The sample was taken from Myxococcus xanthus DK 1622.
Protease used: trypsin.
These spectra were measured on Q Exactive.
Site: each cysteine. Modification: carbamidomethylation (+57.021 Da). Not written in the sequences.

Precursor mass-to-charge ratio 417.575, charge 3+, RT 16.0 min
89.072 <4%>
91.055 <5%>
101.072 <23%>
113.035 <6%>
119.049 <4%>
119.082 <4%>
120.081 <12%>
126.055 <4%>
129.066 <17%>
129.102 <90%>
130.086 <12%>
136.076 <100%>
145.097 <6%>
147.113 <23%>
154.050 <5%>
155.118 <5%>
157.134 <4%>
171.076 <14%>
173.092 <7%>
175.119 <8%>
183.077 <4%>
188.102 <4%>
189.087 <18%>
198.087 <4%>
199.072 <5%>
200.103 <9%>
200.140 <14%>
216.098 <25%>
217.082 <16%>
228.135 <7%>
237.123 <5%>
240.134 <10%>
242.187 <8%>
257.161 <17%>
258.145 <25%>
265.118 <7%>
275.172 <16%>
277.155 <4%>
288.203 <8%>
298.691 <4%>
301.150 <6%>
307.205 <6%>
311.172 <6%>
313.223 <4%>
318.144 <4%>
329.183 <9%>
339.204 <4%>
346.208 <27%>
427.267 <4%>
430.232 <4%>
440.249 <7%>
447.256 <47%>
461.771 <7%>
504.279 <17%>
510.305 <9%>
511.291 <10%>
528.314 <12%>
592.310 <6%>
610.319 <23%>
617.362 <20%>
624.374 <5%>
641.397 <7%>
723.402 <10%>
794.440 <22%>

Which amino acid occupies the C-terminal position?
Lysine (K).

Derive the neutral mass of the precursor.
It is 1249.703 Da, since (m/z − 1.00728) × 3 gives that value.

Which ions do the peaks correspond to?
136.076 immonium Y | 129.102 y1-18 | 447.256 y4 | 346.208 y3 | 216.098 b2 | 258.145 y2-17 | 610.319 y5 | 101.072 immonium Q | 147.113 y1 | 794.440 y7 | 257.161 y2-18 | 275.172 y2 | 200.140 int KA | 130.086 y1-17 | 528.314 b5 | 723.402 y6 | 511.291 b5-17 | 200.103 int AQ | 329.183 b3 | 510.305 b5-18 | 242.187 int LK | 641.397 b6 | 228.135 int NL | 265.118 int YT | 461.771 y8^2+ | 173.092 int TA | 440.249 b4-17 | 592.310 y5-18 | 301.150 int TAQ | 145.097 int TA-28 | 311.172 b3-18 | 199.072 b2-17 | 624.374 b6-17 | 237.123 int YT-28 | 277.155 int LY | 198.087 b2-18 | 188.102 a2 | 427.267 int NLKA | 430.232 y4-17 | 313.223 int LKA

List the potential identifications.
TNLKALYTAQK - 0.99

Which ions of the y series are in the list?
y1, y2, y3, y4, y5, y6, y7 and y8.

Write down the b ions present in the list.
b2, b3, b5 and b6.

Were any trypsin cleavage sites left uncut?
1 found, after K4.